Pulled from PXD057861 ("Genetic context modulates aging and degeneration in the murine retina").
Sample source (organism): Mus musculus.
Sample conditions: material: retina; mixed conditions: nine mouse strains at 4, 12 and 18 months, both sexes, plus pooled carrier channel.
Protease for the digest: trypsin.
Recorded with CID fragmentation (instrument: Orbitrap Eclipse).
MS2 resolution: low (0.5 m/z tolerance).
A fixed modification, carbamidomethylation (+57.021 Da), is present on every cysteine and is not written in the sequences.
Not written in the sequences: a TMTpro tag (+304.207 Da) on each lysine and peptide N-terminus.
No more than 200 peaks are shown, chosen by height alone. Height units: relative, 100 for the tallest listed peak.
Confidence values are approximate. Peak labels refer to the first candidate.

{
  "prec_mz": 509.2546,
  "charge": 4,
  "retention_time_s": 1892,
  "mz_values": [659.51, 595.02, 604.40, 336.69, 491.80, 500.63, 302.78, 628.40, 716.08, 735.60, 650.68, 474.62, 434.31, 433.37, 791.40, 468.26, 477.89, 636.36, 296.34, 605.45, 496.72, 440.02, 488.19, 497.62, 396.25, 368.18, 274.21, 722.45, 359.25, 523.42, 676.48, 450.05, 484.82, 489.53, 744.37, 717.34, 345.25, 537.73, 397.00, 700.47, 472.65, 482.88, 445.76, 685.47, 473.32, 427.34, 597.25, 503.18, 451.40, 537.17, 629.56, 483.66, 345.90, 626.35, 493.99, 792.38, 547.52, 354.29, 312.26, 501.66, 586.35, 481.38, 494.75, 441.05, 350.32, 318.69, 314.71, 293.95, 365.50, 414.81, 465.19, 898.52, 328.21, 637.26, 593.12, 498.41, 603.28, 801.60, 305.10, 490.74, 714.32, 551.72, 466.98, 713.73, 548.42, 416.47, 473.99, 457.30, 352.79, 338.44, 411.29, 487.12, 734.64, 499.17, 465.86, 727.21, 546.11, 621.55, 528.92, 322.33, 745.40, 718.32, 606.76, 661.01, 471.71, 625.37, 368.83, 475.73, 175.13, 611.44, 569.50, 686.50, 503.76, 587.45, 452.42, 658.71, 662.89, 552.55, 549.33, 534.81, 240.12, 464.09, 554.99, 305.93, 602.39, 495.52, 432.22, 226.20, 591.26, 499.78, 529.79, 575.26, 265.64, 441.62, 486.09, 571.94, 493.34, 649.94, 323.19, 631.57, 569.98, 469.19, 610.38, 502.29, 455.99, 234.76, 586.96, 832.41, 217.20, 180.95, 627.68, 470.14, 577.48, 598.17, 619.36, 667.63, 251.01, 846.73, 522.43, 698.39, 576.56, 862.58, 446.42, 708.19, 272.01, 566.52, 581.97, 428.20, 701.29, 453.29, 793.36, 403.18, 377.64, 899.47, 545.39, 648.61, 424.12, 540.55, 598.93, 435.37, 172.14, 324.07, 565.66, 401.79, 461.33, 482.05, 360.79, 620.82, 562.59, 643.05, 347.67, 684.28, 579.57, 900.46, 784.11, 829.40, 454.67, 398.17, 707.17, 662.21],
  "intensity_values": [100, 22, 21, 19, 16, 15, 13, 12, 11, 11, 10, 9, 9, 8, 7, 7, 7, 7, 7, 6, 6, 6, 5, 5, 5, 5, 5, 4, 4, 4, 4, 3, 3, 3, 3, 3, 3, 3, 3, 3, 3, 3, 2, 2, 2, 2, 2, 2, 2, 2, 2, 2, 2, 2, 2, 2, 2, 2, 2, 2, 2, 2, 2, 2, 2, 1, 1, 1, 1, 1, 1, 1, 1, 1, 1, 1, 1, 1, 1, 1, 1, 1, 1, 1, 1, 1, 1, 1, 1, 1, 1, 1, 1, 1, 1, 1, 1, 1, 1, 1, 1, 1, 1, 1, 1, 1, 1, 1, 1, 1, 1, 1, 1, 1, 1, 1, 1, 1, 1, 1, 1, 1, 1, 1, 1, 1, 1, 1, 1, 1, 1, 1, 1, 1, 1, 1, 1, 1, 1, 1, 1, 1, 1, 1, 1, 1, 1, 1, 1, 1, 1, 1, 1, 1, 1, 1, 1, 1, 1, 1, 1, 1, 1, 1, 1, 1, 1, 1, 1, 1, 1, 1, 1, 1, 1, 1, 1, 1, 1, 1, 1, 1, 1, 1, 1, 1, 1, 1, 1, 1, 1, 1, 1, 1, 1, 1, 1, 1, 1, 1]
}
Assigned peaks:
y9++ 595.02
y10++ 659.51
y11++ 716.08
y12++ 744.37
b1+ 433.37
b3+ 604.40
b3++ 302.78
b4+ 717.34
b10++ 722.45
y12-H2O++ 735.60
y10-H2O++ or y10-NH3++ 650.68
b3+ isotope 605.45
b4+ isotope 718.32
Plausible peptides:
- QNGIEDESHEYRPR: 0.99
Mods: only the fixed ones; Formula: C79[13C]7H133N25[15N]2O30; Monoisotopic mass: 2032.9887 Da; Precursor error: +0.3 ppm; Bond coverage: 6 of 13; Protein's organism: Mus musculus